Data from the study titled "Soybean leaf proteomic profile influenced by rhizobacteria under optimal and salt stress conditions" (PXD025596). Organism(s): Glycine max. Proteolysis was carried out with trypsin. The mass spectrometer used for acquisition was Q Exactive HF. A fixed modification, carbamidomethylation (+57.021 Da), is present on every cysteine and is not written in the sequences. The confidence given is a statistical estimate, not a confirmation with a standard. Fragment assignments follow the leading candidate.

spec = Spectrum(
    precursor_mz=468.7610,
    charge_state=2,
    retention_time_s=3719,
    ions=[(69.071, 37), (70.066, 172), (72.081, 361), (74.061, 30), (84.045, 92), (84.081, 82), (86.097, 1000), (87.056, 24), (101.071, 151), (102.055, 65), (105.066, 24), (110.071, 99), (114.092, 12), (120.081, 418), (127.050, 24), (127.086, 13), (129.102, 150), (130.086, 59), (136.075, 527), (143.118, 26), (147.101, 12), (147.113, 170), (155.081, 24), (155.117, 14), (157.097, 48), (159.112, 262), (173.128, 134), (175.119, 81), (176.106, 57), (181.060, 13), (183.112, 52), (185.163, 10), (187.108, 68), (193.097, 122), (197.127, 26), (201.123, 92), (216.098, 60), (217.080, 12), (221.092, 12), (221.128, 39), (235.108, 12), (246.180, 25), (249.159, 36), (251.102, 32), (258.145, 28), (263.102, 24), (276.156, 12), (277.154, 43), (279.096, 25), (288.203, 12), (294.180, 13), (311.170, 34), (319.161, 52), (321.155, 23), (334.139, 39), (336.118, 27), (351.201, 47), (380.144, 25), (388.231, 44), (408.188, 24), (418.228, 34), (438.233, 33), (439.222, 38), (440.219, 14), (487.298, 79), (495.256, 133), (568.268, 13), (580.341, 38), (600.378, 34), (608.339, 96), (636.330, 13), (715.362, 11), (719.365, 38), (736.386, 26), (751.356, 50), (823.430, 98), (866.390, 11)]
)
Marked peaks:
- y1 +K, 147.113
- y2 +F, 294.180
- y3 +G, 351.201
- y4 +S, 438.233
- y5 +G, 495.256
- y6 +L, 608.339
- y8 +SQ, 823.430
- b2 +IS, 201.123
- y1-H2O, 129.102
- y1-NH3, 130.086
- y2-NH3, 277.154
- y7-NH3, 719.365
- b2-H2O, 183.112
- b3-H2O, 311.170
- a2, 173.128
- SQ internal, 216.098
- LGS internal, 258.145
- imm(Q-NH3), 84.045
- imm(K-NH3), 84.081
- imm(L/I), 86.097
- imm(Q), 101.071
- imm(F), 120.081
Candidate peptides:
1. ISQLGSGFK	secure, 99%
Molecular formula: C42H69N11O13; Bond coverage: 8 of 8; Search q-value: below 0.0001; Neutral mass: 935.507 Da; Order not fixed by the main ion series: none